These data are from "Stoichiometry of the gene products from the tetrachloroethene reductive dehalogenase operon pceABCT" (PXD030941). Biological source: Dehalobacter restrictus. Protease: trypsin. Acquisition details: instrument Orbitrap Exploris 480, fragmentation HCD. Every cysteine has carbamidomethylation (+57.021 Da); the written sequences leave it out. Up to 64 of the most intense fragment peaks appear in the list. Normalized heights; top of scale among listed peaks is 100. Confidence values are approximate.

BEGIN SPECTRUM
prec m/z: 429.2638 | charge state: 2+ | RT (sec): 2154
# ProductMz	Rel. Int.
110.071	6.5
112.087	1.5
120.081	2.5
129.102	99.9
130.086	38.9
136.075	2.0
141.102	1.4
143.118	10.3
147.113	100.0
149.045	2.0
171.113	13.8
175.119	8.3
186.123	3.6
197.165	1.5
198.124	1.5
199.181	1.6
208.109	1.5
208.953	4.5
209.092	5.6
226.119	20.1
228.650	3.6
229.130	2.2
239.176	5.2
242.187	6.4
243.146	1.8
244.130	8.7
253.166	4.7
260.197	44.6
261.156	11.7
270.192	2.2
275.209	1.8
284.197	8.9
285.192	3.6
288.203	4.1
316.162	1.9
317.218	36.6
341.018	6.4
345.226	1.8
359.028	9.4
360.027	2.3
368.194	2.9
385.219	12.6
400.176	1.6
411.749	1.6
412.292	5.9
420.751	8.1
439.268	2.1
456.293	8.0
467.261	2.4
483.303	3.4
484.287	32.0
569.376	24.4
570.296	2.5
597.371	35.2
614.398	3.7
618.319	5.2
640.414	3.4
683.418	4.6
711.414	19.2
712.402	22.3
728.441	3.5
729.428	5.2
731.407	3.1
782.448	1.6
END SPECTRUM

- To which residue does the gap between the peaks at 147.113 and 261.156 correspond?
  The gap comes to 114.043. The residue that fits is asparagine (N), residue mass 114.043.

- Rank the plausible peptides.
  LRDVINK (confidence 0.99)

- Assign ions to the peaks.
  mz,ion
147.113,y1
261.156,y2
270.192,b2
385.219,b3
484.287,b4
597.371,b5
711.414,b6
129.102,y1-H2O
130.086,y1-NH3
243.146,y2-H2O
244.130,y2-NH3
253.166,b2-NH3
368.194,b3-NH3
467.261,b4-NH3
456.293,a4
569.376,a5
683.418,a6
420.751,precursor-NH3 2+
112.087,imm. R-NH3

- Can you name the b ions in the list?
  b2, b3, b4, b5 and b6.